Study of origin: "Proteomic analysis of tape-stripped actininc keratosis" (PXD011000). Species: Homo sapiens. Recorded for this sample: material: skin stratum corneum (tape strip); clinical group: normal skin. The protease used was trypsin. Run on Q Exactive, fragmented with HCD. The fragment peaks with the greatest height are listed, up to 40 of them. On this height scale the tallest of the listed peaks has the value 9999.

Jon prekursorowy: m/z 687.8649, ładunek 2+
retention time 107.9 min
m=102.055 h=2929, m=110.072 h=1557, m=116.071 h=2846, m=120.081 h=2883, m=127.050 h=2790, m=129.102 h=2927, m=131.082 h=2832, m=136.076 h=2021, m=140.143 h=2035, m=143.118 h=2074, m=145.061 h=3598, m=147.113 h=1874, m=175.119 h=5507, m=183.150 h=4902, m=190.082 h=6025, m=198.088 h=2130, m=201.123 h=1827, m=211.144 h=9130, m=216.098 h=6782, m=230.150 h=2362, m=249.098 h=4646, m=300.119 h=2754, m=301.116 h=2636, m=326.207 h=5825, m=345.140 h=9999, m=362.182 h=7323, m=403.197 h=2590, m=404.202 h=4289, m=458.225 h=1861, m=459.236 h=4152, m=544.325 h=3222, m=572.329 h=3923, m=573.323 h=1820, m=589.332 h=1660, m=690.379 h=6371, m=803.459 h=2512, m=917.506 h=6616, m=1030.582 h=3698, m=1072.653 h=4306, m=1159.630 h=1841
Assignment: [Carbamidomethyl]-TGEINITSIVDR (70%)
Observed mass: 1373.715 Da
Peak annotations: y(1) at 175.119, y(5) at 589.332, y(6) at 690.379, y(7) at 803.459, y(8) at 917.506, y(9) at 1030.582, y(10) at 1159.630, b(2) at 216.098, b(3) at 345.140, b(4) at 458.225, b(2)-H2O at 198.088, a(1) at 131.082, immonium E at 102.055